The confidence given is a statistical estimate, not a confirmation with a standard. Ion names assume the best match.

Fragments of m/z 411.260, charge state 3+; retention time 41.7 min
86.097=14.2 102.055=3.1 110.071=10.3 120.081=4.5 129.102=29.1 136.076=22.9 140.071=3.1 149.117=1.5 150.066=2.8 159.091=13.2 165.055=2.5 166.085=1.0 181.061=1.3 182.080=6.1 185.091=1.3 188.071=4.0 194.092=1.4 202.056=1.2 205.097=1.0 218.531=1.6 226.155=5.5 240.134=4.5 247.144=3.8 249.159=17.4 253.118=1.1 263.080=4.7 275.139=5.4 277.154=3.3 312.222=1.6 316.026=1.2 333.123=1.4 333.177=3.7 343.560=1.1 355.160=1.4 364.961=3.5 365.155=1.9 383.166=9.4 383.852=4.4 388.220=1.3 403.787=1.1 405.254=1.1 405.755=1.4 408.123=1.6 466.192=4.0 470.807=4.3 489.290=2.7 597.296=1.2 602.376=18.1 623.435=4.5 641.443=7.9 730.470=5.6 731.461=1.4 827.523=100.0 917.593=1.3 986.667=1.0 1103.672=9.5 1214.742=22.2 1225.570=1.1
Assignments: {"205.10": "y1 +W", "489.29": "y3 +RK", "602.38": "y4 +I", "730.47": "y5 +K", "827.52": "y6 +P", "470.81": "y7^2+ +I", "1103.67": "y8 +Y", "405.25": "b3 +KYI", "405.76": "y6-NH3^2+", "275.14": "b2-NH3", "388.22": "b3-NH3", "226.16": "internal-PK", "249.16": "internal-YI-CO", "277.15": "internal-YI", "623.44": "internal-PKIRK", "86.10": "L/I immonium", "136.08": "Y immonium", "159.09": "W immonium"}
Assignment: KYIPKIRKW (very high, 99%)
Molecular formula: C61H98N16O11; Calculated monoisotopic mass: 1230.7601 Da; Matched intensity: 59%; Backbone bonds with an ion: 7 of 8; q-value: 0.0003; Observed mass: 1230.758 Da; Order not shown by the fragments: R7-K8

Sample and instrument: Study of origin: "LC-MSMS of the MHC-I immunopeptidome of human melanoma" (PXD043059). Taxonomy: Homo sapiens. The sample: extract: MHC class I immunoprecipitated peptides. No protease was added before measurement. MS used: orbitrap.